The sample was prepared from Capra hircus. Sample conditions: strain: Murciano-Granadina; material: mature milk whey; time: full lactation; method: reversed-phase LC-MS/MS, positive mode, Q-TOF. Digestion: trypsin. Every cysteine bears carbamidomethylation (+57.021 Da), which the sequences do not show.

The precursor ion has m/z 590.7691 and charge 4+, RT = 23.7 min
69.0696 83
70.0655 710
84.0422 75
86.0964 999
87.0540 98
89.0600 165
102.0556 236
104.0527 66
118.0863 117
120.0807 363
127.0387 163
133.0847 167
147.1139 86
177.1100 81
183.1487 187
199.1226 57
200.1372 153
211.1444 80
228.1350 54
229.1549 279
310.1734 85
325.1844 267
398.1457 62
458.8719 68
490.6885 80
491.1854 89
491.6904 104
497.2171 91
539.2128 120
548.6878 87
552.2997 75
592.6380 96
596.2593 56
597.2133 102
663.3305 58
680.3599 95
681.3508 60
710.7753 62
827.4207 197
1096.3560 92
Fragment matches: L/I immonium = 86.0964 | P immonium = 70.0655 | F immonium = 120.0807 | PIN internal = 325.1844 | E immonium = 102.0556 | y6 = 827.4207 | PI-CO internal = 183.1487 | IN-CO internal = 200.1372 | b10++ = 597.2133 | N immonium = 87.0540 | y5 = 680.3599 | b9 = 1096.3560 | b4 = 497.2171 | b9++ = 548.6878 | y1 = 147.1139 | y2 = 310.1734 | PI internal = 211.1444 | y4 = 552.2997 | M immonium = 104.0527 | b12++ = 710.7753 | b3 = 398.1457 | y5-NH3 = 663.3305 | IN internal = 228.1350
Matches:
* MEHVSSS[Phospho]EEPINIFQEIYK | unlikely, 35%
* MEHVSS[Phospho]SEEPINIFQEIYK | unlikely, 30%
* MEHVS[Phospho]SSEEPINIFQEIYK | unlikely, 30%
Source protein: Alpha-S2-casein (CSN1S2, P33049)
Species: Capra hircus
Measured neutral mass: 2359.047 Da